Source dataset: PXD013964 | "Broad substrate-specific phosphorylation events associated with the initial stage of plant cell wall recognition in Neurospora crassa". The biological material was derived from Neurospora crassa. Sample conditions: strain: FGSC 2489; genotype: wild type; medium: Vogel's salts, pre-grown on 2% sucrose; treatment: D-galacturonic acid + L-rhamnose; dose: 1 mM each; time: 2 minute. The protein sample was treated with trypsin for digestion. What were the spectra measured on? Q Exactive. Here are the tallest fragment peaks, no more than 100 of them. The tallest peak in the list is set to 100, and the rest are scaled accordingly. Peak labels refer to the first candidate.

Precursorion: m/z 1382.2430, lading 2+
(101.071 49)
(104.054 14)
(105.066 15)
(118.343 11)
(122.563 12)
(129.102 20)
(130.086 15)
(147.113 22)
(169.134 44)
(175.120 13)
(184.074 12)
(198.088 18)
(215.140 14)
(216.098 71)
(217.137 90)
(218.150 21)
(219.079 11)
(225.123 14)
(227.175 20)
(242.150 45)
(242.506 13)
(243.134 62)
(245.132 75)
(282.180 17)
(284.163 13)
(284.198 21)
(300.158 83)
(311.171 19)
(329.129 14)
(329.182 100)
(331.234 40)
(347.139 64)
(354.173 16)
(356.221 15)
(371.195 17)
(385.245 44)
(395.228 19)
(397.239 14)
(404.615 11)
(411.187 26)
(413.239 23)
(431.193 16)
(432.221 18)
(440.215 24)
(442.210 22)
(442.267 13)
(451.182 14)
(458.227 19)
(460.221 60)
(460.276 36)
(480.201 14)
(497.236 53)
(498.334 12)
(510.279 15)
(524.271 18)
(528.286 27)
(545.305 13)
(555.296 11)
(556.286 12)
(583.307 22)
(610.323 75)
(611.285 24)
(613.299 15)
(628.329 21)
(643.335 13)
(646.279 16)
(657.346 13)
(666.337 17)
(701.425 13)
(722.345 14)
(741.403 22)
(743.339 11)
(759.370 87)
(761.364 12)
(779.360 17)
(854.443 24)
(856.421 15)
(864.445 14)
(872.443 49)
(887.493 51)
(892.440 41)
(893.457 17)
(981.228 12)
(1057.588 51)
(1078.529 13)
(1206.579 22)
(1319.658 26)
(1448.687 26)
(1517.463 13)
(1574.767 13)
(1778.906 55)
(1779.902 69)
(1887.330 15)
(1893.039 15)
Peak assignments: Q immonium at 101.07; M immonium at 104.05; y1-H2O at 129.10; y1-NH3 at 130.09; y1 at 147.11; a2 at 217.14; y2 at 218.15; int(GAL) at 242.15; b2 at 245.13; int(IPA) at 282.18; int(GII) at 284.20; int(SQL-H2O) at 311.17; int(MSQ-H2O) at 329.13; int(SQL) at 329.18; y3 at 331.23; int(MSQ) at 347.14; int(QLE) at 371.20; int(LEGI) at 413.24; b4-H2O at 442.21; y4-H2O at 442.27; int(SQLE) at 458.23; b4 at 460.22; y4 at 460.28; b5-H2O at 555.30; b5-NH3 at 556.29; y7 at 701.43; b7 at 759.37; b8-H2O at 854.44; b8 at 872.44; y8 at 887.49
Peptide candidates: {"LMSQLEGIIPALESSHGIWGALELAK": "90%"}
Formula: C125H203N31O37S
Share of listed intensity explained: 41%
Bond coverage: 10 of 25
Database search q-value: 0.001
Protein match: Tryptophan synthase (trp-3, P13228)
Residues: 643-668
Organism: Neurospora crassa
Precursor neutral mass: 2762.471 Da
Order taken from the database: L1-M2, S3-Q4, L5-G7, I9-I18, G20-L22